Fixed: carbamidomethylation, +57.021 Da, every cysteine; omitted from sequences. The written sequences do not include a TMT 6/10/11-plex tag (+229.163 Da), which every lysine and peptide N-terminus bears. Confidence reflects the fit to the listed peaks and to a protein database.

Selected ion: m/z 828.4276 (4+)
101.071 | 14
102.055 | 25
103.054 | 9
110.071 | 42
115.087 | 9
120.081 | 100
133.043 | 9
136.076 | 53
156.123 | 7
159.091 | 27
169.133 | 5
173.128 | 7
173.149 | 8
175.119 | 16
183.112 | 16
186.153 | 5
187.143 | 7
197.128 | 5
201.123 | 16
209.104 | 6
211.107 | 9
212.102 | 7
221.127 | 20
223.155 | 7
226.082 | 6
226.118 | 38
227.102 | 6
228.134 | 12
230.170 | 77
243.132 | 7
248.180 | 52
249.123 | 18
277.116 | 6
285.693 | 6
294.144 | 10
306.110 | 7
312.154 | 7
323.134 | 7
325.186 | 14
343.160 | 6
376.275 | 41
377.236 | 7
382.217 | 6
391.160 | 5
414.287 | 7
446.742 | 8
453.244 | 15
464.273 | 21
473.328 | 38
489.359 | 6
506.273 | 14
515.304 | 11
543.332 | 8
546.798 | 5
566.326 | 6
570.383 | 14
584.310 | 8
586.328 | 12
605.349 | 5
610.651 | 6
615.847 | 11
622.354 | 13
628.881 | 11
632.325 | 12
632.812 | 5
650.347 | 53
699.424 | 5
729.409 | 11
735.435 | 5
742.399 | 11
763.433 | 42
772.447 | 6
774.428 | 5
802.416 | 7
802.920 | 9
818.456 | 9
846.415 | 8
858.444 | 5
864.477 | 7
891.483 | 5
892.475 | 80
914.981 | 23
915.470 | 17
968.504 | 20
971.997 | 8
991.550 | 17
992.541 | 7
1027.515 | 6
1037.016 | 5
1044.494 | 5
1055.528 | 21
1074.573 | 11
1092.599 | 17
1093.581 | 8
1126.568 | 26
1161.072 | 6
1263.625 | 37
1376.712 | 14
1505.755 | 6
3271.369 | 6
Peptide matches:
  FSWIEVTFENPQVQIHASPEHVVMTR 0.99
PTMs: only the fixed ones; Elemental formula: C148[13C]4H229N38[15N]O42S; Theoretical neutral mass: 3309.6808 Da; Mass error: +0.2 ppm; Bond coverage: 19 of 25; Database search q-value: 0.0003; From protein: Inter-alpha-trypsin inhibitor heavy chain H4 (ITIH4, Q3T052); Residues: 766-791; Precursor neutral mass: 3309.681 Da; Stretches of unproven order: F8-E9, P11-Q12, V13-Q14, P19-E20, V23-T25
Fragment matches: 101.071 -> imm Q, 102.055 -> imm E, 110.071 -> imm H, 120.081 -> imm F, 159.091 -> imm W, 173.128 -> int VT-CO, 175.119 -> y1, 183.112 -> int VT-H2O, 201.123 -> int VT, 209.104 -> int HA, 212.102 -> int NP, 221.127 -> int TF-CO, 226.118 -> int PQ, 227.102 -> int PE, 228.134 -> int QV, 230.170 -> cleaved tag, 243.132 -> int IE, 249.123 -> int TF, 277.116 -> int FE, 325.186 -> int PQV, 377.236 -> b1, 391.160 -> int FEN, 453.244 -> int PQVQ, 464.273 -> b2, 506.273 -> y4, 566.326 -> int PQVQI, 605.349 -> y5, 622.354 -> a3, 632.325 -> y11(2+), 650.347 -> b3, 735.435 -> a4, 742.399 -> y6, 763.433 -> b4, 802.416 -> y14(2+), 802.920 -> y14(2+) iso1, 864.477 -> a5, 892.475 -> b5, 914.981 -> y16(2+), 968.504 -> y8, 971.997 -> y17(2+), 991.550 -> b6, 1027.515 -> y18-H2O(2+), 1055.528 -> y9, 1074.573 -> b7-H2O, 1092.599 -> b7, 1126.568 -> y10, 1263.625 -> y11, 1376.712 -> y12

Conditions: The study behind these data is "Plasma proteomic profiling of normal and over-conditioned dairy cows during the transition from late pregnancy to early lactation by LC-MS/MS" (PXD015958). Derived from Bos taurus. For digestion, trypsin was used. Recorded on Q Exactive Plus.